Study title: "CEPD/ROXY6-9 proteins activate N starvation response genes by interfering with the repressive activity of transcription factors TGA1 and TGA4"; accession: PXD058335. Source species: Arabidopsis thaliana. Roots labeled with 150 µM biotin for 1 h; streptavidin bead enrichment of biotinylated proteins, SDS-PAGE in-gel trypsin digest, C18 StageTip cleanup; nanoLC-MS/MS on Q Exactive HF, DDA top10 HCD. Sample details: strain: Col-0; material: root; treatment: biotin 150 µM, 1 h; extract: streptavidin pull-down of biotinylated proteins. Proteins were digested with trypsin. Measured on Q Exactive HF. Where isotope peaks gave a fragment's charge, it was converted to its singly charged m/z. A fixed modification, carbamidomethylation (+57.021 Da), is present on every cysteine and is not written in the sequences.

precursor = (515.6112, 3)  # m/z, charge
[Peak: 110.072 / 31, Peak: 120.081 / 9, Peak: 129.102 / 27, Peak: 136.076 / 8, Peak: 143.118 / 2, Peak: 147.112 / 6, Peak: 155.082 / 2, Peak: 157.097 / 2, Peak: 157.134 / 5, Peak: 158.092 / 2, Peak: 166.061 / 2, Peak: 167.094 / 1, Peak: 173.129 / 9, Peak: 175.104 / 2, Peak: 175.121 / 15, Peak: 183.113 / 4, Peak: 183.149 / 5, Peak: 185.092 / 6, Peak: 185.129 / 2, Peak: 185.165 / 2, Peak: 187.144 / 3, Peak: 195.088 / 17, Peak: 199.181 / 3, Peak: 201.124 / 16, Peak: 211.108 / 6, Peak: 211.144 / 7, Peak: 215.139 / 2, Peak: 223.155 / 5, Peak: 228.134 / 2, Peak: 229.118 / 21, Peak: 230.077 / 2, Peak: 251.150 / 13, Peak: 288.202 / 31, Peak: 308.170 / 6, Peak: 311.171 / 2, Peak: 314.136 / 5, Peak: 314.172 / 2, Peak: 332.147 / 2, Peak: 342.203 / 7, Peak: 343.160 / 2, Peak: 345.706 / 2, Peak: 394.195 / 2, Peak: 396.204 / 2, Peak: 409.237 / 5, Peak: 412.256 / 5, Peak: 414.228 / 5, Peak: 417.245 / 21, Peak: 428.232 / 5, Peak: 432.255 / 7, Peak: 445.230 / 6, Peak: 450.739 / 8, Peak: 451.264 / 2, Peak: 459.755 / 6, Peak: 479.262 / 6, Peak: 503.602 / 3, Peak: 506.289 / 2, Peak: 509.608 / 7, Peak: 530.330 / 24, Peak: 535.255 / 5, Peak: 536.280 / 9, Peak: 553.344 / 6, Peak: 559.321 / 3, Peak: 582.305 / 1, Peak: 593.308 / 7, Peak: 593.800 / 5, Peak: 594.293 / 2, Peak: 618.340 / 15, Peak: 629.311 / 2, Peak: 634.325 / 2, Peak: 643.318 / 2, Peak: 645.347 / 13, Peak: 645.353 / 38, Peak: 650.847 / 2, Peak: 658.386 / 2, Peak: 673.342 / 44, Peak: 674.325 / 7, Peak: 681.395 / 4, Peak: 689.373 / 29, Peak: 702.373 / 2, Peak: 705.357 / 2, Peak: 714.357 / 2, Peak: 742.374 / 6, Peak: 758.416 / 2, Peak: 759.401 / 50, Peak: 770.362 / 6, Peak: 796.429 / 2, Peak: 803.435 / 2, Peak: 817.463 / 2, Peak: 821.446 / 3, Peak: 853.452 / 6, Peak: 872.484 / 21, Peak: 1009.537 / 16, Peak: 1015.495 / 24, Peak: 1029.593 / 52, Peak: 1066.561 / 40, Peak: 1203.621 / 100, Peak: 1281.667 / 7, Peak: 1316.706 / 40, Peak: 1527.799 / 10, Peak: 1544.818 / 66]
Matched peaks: y1 +R 175.121 | y2 +L 288.202 | y3 +E 417.245 | y4 +I 530.330 | y5 +D 645.353 | y6 +N 759.401 | y7 +I 872.484 | y8 +H 1009.537 | y9 +G 1066.561 | y10 +H 1203.621 | y11 +L 1316.706 | b2 +(fo)-TV 229.118 | b3 +L 342.203 | b4 +H 479.262 | b5 +G 536.280 | b6 +H 673.342 | b8^2+ +IN 450.739 | b9 +D 1015.495 | b11^2+ +IE 629.311 | y1-NH3 158.092 | y5-H2O^2+ 314.172 | y6-NH3 742.374 | y7-NH3^2+ 428.232 | y10-H2O^2+ 593.308 | y10-NH3^2+ 593.800 | b2-H2O 211.108 | a2 201.124 | a4 451.264 | a6 645.347 | precursor-H2O^3+ 509.608 | precursor 1544.818 | internal-HG-CO 167.094 | internal-HG 195.088 | internal-LH-CO 223.155 | internal-IN 228.134 | internal-ND 230.077 | internal-LH 251.150 | internal-LHG 308.170 | internal-HGH 332.147 | internal-IND 343.160 | internal-LHGH 445.230 | imm(H) 110.072
Proposed sequence: (fo)-TVLHGHINDIELR - 0.85
Modifications: formylation on the N-terminus
Elemental formula: C67H109N21O21
Calculated mass: 1543.8107 Da
Precursor mass error: +0.7 ppm
Matched intensity: 69%
Cleavages seen: 11 of 12
Measured neutral mass: 1543.812 Da